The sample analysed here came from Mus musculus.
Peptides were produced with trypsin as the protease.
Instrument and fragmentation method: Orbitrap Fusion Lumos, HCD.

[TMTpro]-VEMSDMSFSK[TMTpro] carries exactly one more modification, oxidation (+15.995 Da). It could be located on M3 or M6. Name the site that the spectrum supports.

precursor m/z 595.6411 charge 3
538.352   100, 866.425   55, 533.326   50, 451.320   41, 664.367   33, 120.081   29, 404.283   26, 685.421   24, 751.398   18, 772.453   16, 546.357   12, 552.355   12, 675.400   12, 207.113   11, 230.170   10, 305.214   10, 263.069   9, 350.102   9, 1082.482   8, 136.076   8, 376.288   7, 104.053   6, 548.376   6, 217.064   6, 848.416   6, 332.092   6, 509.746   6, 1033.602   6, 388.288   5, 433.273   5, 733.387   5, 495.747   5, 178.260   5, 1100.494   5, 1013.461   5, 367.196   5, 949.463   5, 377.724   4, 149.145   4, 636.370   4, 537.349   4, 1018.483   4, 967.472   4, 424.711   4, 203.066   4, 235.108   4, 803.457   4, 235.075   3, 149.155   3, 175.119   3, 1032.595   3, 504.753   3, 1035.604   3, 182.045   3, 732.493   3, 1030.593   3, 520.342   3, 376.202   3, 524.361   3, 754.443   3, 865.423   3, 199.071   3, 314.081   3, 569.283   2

M6 is the modified position, so the peptide reads [TMTpro]-VEMSDM[Oxidation]SFSK[TMTpro]. Evidence: b3 at 664.367, b4 at 751.398 and b5 at 866.425. Fits M6. Does not fit M3.

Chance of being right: 0.99
Ion assignments: 104.053 (immonium M), 120.081 (immonium F), 203.066 (internal SD), 207.113 (internal SF-CO), 217.064 (internal M[Oxidation]S-H2O), 235.075 (internal M[Oxidation]S), 235.108 (internal SF), 263.069 (internal DM[Oxidation]), 305.214 (tag ion), 332.092 (internal SDM[Oxidation]-H2O), 350.102 (internal SDM[Oxidation]), 376.288 (a1), 377.724 (y4-H2O^2), 404.283 (b1), 451.320 (y1), 520.342 (y2-H2O), 533.326 (b2), 538.352 (y2), 636.370 (a3), 664.367 (b3), 685.421 (y3), 733.387 (b4-H2O), 751.398 (b4), 754.443 (y4-H2O), 772.453 (y4), 848.416 (b5-H2O), 866.425 (b5), 949.463 (b6-CH4SO), 1013.461 (b6), 1082.482 (b7-H2O), 1100.494 (b7)